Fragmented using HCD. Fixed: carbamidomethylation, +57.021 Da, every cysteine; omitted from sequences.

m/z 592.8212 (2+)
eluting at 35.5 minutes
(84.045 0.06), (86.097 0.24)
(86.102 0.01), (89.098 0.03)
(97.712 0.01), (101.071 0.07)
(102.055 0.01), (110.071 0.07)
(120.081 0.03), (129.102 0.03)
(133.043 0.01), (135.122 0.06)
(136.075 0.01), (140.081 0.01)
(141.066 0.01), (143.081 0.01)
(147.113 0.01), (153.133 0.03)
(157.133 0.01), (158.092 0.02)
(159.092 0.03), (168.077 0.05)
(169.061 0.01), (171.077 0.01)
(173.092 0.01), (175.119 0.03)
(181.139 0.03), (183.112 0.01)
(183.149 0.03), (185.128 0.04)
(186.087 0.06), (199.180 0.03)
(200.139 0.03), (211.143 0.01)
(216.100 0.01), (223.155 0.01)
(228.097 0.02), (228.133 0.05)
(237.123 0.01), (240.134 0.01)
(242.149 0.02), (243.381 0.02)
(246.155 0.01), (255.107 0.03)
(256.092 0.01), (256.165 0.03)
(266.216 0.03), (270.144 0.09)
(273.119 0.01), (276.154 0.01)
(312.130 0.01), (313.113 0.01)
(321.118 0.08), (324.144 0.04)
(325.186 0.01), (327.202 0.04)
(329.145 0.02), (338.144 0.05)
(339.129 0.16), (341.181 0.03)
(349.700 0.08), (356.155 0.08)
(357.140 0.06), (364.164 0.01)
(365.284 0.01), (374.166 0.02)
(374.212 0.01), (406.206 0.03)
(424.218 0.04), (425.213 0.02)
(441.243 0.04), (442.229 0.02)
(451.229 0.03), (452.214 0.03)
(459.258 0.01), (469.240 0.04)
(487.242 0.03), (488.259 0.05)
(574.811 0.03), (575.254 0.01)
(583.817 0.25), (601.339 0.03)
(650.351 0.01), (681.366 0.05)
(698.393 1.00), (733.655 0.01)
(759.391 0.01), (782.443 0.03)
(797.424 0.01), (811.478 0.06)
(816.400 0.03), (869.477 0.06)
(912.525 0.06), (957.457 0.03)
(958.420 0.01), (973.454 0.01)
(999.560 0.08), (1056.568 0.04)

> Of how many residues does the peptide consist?
It has 11 residues.

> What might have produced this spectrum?
1. QGSTIPINQAR [secure]

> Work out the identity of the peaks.
698.39 y_6 | 583.82 p-H2O++ | 86.10 Imm-L/I | 349.70 y_6++ | 356.16 b_4-H2O | 999.56 y_9 | 101.07 a_1 | 912.53 y_8 | 811.48 y_7 | 84.05 Imm-Q-NH3 | 357.14 b_4-NH3 | 186.09 b_2 | 228.13 internal IN | 168.08 b_2-H2O | 488.26 y_4 | 681.37 y_6-NH3 | 469.24 b_5-H2O | 1056.57 y_10 | 175.12 y_1 | 255.11 b_3-H2O | 601.34 y_5 | 183.15 internal IP-CO | 200.14 internal IN-CO | 374.17 b_4 | 158.09 a_2 | 256.09 b_3-NH3 | 169.06 b_2-NH3 | 273.12 b_3 | 246.16 y_2 | 211.14 internal IP | 325.19 internal PIN | 374.21 y_3

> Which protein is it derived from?
Cytosolic 10-formyltetrahydrofolate dehydrogenase (ALDH1L1, O75891), residues 541 to 551 (not unique: other genes encoding it, 1).

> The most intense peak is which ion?
Peak m/z 698.393 -> y_6: the last 6 residues (PINQAR), charge 1+.